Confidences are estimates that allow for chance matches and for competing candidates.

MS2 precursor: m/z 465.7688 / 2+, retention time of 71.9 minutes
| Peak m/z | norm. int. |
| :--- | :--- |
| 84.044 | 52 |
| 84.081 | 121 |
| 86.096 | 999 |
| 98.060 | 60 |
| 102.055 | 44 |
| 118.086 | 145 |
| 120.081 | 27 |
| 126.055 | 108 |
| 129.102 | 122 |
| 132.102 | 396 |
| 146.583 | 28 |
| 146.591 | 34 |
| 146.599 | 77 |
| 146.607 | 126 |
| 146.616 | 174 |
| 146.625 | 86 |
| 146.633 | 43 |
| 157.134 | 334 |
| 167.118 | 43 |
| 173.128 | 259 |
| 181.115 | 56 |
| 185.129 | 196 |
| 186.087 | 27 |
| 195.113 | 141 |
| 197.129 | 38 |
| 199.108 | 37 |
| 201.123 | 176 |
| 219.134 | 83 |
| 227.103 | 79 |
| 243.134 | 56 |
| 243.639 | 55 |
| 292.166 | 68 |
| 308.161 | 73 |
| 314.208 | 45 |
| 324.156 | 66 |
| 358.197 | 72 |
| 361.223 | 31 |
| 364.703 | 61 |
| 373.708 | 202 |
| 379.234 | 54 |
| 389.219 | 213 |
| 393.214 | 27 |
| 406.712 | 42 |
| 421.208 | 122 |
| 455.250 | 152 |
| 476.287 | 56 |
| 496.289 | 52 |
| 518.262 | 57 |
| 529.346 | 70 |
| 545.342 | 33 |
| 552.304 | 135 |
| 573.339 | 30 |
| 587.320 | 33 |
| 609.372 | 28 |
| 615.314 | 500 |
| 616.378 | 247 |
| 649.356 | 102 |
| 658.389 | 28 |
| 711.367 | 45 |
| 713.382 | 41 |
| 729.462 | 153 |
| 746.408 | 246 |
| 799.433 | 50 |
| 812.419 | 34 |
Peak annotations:
132.10 → y1
358.20 → y3
455.25 → y4
552.30 → y5
649.36 → y6
746.41 → y7
185.13 → b2
379.23 → b4
476.29 → b5
573.34 → b6
799.43 → b8
243.13 → y2-H2O
167.12 → b2-H2O
361.22 → b4-H2O
157.13 → a2
545.34 → a6
292.17 → int PPP
324.16 → int PPE
389.22 → int PPPP
421.21 → int PPPE
518.26 → int PPPPE
615.31 → int PPPPPE
84.04 → Imm-E-H2O
86.10 → Imm-L/I
102.06 → Imm-E
What it could be:
* ALPPPPPEL	confident, 99%
Mods: none; Monoisotopic mass: 929.5222 Da; Error: +0.9 ppm; Matched intensity: 56%; Backbone bonds with an ion: 6 of 8; Protein: Ras-associated and pleckstrin homology domains-containing protein 1 (RAPH1, Q70E73); Position in protein: 1201-1209; Species: Homo sapiens; Neutral mass: 929.523 Da

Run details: The analysed material came from Homo sapiens. Conditions of this sample: run type: fraction series; strain: SK-N-MC expressing HLA-A*02:01; material: cells; health: Ewing sarcoma; treatment: interferon gamma; dose: 100 IU/mL; time: 24 h; extract: HLA class I peptides (bb7.2 immunoprecipitation); fraction: 8. No protease step here; the peptides were measured undigested. Data were collected with HCD fragmentation on Orbitrap Fusion.